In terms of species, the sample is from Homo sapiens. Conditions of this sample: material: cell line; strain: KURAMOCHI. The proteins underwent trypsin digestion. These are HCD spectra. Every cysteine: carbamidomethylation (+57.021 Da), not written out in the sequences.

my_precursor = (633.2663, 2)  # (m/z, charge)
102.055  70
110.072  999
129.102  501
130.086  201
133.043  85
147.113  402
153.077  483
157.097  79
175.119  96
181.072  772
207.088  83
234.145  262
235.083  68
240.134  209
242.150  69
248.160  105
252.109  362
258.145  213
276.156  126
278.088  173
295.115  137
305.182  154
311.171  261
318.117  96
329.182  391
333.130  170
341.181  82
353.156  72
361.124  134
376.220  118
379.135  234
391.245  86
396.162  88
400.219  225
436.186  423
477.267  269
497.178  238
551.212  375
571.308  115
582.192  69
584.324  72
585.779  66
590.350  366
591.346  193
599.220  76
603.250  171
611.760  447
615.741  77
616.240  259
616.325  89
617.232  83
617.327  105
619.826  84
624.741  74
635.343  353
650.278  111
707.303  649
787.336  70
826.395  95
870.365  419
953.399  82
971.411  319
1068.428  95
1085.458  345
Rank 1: [Carbamyl]-HNTYGVDCEK
ID confidence: 99%
PTMs: carbamylation on the N-terminus | Elemental formula: C51H76N16O20S | Matched intensity: 54%
Peak annotations:
- imm(H), 110.072
- b1, 181.072
- y6, 707.303
- y1-18, 129.102
- a1, 153.077
- y3, 436.186
- y7, 870.365
- y1, 147.113
- y4, 551.212
- y9, 1085.458
- y8, 971.411
- b3-17, 379.135
- y2-18, 258.145
- y1-17, 130.086
- b2-17, 278.088
- b2, 295.115
- y2, 276.156
- y5, 650.278
- y9-17, 1068.428
- b3, 396.162
- imm(C(cam)), 133.043
- y8-18, 953.399
- internal-GV, 157.097
- b5-17, 599.220
- imm(E), 102.055